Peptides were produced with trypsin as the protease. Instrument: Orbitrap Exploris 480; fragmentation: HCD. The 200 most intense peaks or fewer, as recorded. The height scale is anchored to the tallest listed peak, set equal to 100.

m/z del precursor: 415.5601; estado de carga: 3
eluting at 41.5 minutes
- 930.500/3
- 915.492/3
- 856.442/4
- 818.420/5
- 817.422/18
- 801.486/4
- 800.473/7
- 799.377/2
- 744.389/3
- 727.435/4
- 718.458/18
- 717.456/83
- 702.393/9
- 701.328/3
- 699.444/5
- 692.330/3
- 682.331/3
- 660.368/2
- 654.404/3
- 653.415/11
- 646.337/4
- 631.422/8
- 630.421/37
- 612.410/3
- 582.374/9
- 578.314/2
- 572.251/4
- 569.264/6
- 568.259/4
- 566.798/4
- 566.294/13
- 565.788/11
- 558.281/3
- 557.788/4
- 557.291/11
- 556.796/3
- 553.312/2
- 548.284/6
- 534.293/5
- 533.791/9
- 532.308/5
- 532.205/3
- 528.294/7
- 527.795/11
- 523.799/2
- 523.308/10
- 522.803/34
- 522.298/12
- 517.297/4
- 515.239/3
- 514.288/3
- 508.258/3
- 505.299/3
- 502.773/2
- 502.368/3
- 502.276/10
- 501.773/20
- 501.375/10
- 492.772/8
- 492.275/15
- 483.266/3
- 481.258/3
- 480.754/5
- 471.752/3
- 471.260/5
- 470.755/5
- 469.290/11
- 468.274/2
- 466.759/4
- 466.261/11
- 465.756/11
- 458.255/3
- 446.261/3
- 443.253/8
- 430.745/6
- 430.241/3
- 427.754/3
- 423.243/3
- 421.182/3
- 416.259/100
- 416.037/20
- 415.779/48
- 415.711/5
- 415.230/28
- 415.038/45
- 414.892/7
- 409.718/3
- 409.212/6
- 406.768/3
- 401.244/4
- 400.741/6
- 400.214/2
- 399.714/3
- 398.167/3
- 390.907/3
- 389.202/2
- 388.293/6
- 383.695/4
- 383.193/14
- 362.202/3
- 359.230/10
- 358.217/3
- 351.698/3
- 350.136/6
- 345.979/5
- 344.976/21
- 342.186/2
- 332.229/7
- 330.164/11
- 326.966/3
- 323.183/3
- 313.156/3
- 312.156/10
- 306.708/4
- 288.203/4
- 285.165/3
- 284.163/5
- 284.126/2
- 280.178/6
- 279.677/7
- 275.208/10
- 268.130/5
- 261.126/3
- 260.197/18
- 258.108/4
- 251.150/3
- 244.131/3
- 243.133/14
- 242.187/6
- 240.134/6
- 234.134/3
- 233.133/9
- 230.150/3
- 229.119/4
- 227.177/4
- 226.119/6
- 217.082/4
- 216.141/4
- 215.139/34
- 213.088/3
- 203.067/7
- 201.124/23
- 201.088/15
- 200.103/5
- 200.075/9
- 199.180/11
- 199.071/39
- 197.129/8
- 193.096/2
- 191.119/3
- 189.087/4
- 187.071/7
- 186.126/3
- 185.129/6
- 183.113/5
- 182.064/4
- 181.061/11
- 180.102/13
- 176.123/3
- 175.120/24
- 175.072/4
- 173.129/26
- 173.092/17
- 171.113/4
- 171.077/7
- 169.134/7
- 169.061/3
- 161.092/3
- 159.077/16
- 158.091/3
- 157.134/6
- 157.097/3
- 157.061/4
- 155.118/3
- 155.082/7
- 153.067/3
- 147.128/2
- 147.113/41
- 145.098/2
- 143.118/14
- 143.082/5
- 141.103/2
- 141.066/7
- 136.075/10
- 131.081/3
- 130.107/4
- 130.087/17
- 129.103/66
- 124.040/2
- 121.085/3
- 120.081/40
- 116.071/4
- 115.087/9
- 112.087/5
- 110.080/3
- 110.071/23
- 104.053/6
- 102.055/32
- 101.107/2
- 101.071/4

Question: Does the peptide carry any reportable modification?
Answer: No modifications to list.

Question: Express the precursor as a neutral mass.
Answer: That works out to 1243.658 Da: (m/z − 1.00728) × 3.

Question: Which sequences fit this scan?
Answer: LESDFALHGKK
Certainty: 99%

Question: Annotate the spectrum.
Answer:
129.103  y1-18
147.113  y1
120.081  F immonium
215.139  a2
102.055  E immonium
110.071  H immonium
501.773  y9(2+)
130.087  y1-17
243.133  b2
566.294  y10(2+)
653.415  y6
469.290  y4
330.164  b3
557.291  y10-18(2+)
312.156  b3-18
502.276  y9(2+) isotope
275.208  y2
582.374  y5
800.473  y7
332.229  y3
400.741  y7(2+)
350.136  SDF internal
557.788  y10-18(2+) isotope
401.244  y7(2+) isotope
216.141  a2 isotope
130.107  y1-18 isotope
566.798  y10(2+) isotope
458.255  y8(2+)
121.085  F immonium isotope
323.183  HGK internal
915.492  y8
502.773  y9(2+) 2nd isotope
101.107  K immonium

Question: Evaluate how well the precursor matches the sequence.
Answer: Theoretical m/z = 415.5593, thus error = +1.9 ppm.

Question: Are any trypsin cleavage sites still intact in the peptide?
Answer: It contains 1, located after K10.

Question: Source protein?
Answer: histidine kinase (RL3453, Q1MDN6, Rhizobium johnstonii), residues 328 to 338 (other genes whose proteins hold it: 10).

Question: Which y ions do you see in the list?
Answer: y1, y2, y3, y4, y5, y6, y7, y8, y9 and y10.